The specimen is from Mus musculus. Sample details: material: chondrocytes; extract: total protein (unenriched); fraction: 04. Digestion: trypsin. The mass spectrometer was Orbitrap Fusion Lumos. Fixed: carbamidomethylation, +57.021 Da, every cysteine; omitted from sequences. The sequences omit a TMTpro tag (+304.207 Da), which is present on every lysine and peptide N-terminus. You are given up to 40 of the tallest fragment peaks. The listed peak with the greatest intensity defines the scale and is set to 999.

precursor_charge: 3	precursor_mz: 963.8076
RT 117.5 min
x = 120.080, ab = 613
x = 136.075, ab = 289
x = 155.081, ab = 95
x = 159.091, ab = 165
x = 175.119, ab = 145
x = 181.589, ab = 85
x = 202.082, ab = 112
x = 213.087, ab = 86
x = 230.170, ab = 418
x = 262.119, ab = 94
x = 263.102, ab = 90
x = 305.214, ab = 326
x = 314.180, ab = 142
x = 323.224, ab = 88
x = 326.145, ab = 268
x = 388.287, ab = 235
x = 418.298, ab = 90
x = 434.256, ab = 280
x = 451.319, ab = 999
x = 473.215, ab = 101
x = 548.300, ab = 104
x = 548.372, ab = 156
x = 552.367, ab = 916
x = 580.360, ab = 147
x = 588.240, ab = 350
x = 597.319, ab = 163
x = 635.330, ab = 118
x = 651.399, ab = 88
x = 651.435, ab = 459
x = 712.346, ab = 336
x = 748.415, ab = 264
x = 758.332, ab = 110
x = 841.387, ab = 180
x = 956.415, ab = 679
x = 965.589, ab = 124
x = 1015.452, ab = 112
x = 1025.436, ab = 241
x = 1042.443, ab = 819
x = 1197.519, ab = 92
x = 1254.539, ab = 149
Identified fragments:
- y1, 451.319
- y2, 552.367
- y3, 651.435
- y6, 965.589
- b1, 434.256
- b2, 597.319
- b3, 712.346
- b4, 841.387
- b5, 956.415
- b8, 1197.519
- b9, 1254.539
- b6-H2O, 1025.436
- PG internal, 155.081
- SN internal, 202.082
- NF internal, 262.119
- FD internal, 263.102
- PGGN internal, 326.145
- PGGNF internal, 473.215
- PGGNFD internal, 588.240
- imm. F, 120.080
- imm. Y, 136.075
- cleaved tag, 305.214
First choice: EYDEDSPGGNFDFFSNLVTK
Chance of being right: 99%
Modified residues: only the fixed ones; Molecular formula: C118[13C]14H191N25[15N]4O43; Monoisotopic mass: 2888.4002 Da; Organism: Mus musculus; Neutral mass: 2888.401 Da